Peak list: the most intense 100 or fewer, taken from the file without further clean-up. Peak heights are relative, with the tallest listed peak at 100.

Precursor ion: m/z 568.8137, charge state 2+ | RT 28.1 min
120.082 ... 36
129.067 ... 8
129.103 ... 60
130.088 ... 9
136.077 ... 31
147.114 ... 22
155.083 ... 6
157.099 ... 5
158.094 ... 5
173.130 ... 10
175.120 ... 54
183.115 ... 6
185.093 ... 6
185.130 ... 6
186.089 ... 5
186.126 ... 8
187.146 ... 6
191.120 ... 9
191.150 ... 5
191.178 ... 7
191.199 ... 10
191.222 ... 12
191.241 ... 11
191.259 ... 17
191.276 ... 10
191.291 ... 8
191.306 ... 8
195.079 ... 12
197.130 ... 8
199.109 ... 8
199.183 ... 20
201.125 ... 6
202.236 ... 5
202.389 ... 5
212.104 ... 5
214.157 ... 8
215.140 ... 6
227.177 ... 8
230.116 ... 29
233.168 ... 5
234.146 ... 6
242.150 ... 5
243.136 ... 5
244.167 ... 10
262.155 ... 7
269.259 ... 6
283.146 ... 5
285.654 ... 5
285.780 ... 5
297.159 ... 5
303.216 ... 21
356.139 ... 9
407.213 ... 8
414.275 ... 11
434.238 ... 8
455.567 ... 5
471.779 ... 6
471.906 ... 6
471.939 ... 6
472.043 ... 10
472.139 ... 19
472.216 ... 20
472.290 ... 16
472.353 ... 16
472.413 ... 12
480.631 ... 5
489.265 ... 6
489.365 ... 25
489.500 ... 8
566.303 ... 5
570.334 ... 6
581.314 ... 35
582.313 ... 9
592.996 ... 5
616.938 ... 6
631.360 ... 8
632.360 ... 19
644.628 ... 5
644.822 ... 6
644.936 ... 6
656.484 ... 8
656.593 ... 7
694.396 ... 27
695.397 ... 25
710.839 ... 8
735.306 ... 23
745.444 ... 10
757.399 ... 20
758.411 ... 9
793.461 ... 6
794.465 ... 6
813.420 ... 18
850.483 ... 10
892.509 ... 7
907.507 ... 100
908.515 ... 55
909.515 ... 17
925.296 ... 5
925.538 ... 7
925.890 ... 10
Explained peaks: 120.082 imm(F), 158.094 y1-NH3, 175.120 y1, 212.104 b2-H2O, 230.116 b2, 262.155 y2, 434.238 y4, 581.314 y5, 582.313 y5 13C, 694.396 y6, 695.397 y6 13C, 757.399 b8-NH3, 793.461 y7, 794.465 y7 13C, 850.483 y8, 907.507 y9, 908.515 y9 13C, 909.515 y9 13C2
Peptide matches:
1. TQGGVIFATSR [0.99]
Mods: none | Mass error: +12.5 ppm | Matched intensity: 36% | Bond coverage: 8 of 10 | Residues the ladder does not order: T1-Q2, A8-T9

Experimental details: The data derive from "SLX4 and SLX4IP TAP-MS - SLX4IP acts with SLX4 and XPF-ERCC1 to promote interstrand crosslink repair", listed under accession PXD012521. The sample was prepared from Homo sapiens. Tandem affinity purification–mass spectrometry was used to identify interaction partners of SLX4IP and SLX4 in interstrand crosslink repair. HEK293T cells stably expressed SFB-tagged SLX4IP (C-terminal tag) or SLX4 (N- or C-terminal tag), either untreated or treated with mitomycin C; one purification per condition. Recorded for this sample: strain: HEK293T; material: cells; treatment: mitomycin C; dose: 100 ng/ml; time: 24 h; extract: tandem affinity purification (streptavidin and S-protein beads). Digest: trypsin. Acquisition: HCD on Q Exactive.